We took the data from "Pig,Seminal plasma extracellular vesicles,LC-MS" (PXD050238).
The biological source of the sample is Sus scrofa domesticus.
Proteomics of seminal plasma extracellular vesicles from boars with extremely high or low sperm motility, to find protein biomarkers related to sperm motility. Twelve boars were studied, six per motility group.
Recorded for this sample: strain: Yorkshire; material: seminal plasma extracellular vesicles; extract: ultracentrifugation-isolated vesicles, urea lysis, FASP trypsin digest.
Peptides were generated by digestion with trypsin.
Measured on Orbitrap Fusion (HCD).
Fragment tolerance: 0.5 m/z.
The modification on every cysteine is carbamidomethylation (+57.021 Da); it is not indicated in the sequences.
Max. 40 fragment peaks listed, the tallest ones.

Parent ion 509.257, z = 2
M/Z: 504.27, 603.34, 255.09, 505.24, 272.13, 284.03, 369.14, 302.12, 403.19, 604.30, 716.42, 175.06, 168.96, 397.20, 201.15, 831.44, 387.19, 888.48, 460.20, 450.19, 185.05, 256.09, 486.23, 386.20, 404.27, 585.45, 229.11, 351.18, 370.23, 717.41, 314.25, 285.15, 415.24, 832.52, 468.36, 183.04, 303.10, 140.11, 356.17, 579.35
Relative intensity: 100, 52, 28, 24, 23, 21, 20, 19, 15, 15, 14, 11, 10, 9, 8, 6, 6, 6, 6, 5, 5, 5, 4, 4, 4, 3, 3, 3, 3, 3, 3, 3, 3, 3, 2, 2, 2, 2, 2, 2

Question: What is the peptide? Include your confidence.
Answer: EGDLVTMPR, probability 0.99

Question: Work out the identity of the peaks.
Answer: 168.96 is b2-H2O, 175.06 is y1, 255.09 is y2-NH3, 272.13 is y2, 284.03 is b3-H2O, 302.12 is b3, 386.20 is y3-NH3, 387.19 is a4, 397.20 is b4-H2O, 403.19 is y3, 404.27 is y3 iso1, 415.24 is b4, 504.27 is y4, 505.24 is y4 iso1, 585.45 is y5-H2O, 603.34 is y5, 604.30 is y5 iso1, 716.42 is y6, 717.41 is y6 iso1, 831.44 is y7, 832.52 is y7 iso1, 888.48 is y8

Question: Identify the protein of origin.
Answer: Glutathione hydrolase 1 proenzyme (GGT1, P20735), residues 203 to 211 (other genes whose proteins hold it: 5).

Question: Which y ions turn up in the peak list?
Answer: y1, y2, y3, y4, y5, y6, y7 and y8.